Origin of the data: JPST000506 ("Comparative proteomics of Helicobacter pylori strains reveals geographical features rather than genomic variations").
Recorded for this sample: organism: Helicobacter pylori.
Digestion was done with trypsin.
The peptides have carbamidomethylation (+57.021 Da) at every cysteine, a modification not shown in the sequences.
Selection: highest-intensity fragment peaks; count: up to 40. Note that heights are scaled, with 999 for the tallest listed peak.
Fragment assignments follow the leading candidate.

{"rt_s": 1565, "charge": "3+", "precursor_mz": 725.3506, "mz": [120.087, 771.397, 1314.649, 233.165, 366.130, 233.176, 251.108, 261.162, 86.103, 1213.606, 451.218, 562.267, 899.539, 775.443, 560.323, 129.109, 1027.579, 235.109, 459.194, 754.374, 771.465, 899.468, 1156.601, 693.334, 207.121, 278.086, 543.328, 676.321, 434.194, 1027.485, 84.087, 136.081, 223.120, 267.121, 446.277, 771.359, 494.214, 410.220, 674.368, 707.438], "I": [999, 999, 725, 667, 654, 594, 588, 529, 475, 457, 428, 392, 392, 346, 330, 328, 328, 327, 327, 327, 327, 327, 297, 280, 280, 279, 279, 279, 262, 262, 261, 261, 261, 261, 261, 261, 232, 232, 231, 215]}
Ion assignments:
y4+	446.277
y5+ +N	560.323
y6+ +N	674.368
y7+ +P	771.397
y8+ +K	899.539
y9+ +Q	1027.579
y10+ +E	1156.601
y11+ +G	1213.606
y12+ +T	1314.649
y13++ +A	693.334
b2+ +LF	261.162
y7-NH3+	754.374
b6-H2O+	771.359
a2+	233.165
int SYD	366.130
Peptide: LFSYDYATGEQKPNNGLTR 0.99
Modified residues: none
Bonds covered: 11 of 18
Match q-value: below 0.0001
Precursor neutral mass: 2173.030 Da
Order taken from the database: L1-F2, S3-Y6, G16-R19